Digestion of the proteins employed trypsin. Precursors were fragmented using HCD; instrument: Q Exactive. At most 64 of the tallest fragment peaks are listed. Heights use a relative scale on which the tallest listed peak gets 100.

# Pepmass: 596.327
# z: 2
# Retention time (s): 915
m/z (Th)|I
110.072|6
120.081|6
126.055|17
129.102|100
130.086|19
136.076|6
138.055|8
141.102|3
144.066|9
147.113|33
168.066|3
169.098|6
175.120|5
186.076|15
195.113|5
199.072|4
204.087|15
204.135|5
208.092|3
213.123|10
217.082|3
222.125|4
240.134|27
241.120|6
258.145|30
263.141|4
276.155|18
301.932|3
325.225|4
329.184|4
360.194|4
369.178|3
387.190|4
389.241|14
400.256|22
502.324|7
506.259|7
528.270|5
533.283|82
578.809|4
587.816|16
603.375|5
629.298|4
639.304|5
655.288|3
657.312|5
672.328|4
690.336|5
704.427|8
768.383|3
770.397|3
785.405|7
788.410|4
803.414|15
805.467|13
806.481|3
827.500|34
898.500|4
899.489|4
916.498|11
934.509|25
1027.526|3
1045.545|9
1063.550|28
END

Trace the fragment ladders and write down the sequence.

Precursor m/z = 596.327, charge = 2+, neutral mass = 1190.639 Da.

Starting from water plus a proton (19.018), the y series reads from the C-terminus:
y1 147.113: +128.095 = K
y2 276.155: +129.042 = E
y3 389.241: +113.086 = L/I
y4 502.324: +113.083 = L/I
y5 603.375: +101.051 = T
y7 805.467: +202.092 = possibly A + M, or C + V, or T + T
y8 934.509: +129.042 = E
y9 1063.550: +129.041 = E
The last y ion falls 128.10 short of MH+, which corresponds to K

b fragments, read from the N-terminus, starting with one proton (1.007):
b2 258.145: +257.138 = possibly E + K, or R + T
b3 387.190: +129.045 = E
b ion 690.336: +303.146 = possibly M(+15.99) + R
b ion 803.414: +113.078 = L/I
b ion 916.498: +113.084 = L/I
b ion 1045.545: +129.047 = E
From the last b ion to the whole peptide (MH+, less water): 128.09 = K

Reading, N- to C-terminus: KEE(202.092 Da)TLLEK (unresolved stretches are given as masses). Leu and Ile weigh the same, so both are written L.

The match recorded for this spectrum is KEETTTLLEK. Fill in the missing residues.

TT weighs 202.095, for the gap of 202.092.
Calculated mass 1190.639 Da; observed 1190.639 Da.

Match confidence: 99%
Annotation: y1-H2O (129.102); y1-NH3 (130.086); y1 (147.113); b2-H2O (240.134); b2-NH3 (241.120); b2 (258.145); y2 (276.155); b3-H2O (369.178); b3 (387.190); y3 (389.241); y4 (502.324); prec-NH3 2+ (587.816); y5 (603.375); b6 (690.336); b7-H2O (785.405); b7 (803.414); y7 (805.467); b8 (916.498); y8 (934.509); b9-H2O (1027.526); b9 (1045.545); y9 (1063.550)